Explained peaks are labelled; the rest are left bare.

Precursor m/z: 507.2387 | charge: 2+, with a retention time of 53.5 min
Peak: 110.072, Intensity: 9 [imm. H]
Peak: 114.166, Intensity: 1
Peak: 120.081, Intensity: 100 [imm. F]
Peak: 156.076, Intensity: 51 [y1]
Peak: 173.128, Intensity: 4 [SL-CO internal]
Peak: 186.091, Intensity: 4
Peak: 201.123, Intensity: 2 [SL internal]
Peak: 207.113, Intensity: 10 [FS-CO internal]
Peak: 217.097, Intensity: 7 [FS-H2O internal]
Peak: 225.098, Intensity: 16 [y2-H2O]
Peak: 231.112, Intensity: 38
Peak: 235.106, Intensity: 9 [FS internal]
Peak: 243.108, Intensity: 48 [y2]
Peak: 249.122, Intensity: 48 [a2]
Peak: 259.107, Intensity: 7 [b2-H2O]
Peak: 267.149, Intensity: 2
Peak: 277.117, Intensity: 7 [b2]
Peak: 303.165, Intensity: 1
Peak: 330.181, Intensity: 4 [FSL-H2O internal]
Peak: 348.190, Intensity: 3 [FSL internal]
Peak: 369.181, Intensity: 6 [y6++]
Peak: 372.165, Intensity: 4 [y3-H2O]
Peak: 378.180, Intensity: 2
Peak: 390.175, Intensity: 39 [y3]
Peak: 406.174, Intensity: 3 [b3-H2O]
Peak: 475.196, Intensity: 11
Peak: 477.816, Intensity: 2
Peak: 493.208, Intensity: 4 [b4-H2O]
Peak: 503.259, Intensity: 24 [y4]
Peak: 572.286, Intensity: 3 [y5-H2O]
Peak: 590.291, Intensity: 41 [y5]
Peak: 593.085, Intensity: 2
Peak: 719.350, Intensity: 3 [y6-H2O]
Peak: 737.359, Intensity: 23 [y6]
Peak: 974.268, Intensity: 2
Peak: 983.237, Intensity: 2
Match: EFFSLFSH - 0.99
Modifications: none
Calculated mass: 1012.4654 Da
Precursor mass error: -2.5 ppm
Cleavages seen: 6 of 7
Protein: Pseudouridine-5'-phosphatase (PUDP, Q08623)
Protein's organism: Homo sapiens
Order not fixed by the main ion series: E1-F2

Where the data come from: Derived from Homo sapiens. Fragmentation | HCD.